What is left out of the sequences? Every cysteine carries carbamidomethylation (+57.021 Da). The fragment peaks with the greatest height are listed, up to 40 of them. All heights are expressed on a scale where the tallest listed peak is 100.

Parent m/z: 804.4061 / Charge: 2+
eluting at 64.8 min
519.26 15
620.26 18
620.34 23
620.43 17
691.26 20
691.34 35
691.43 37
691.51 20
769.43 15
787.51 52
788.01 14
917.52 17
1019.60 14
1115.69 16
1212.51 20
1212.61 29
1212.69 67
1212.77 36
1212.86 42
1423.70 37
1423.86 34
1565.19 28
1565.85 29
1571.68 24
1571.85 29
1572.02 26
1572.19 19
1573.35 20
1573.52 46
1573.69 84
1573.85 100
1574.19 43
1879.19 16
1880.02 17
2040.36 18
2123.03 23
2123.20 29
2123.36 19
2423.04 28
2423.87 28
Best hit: AIGGGSFDVIATSGNNK (70%)
Peak labels: 519.26 y5 | 620.34 y6 | 691.43 y7 | 1423.70 y15 | 917.52 b10

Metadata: The study's record names Mycoplasmoides genitalium G37 and Mycoplasma mycoides subsp. capri str. GM12. Sample details: strain: JCVI-Syn3A; material: membrane-enriched cell fraction; genotype: synthetic minimal genome; medium: SP4 medium with 3 mg/mL maltose; time: stationary phase; extract: trypsin/Lys-C digest, C18 cleanup. The sample was digested using trypsin. Recorded on LTQ Orbitrap Velos Pro. Fragment m/z values are accurate only to about 0.5.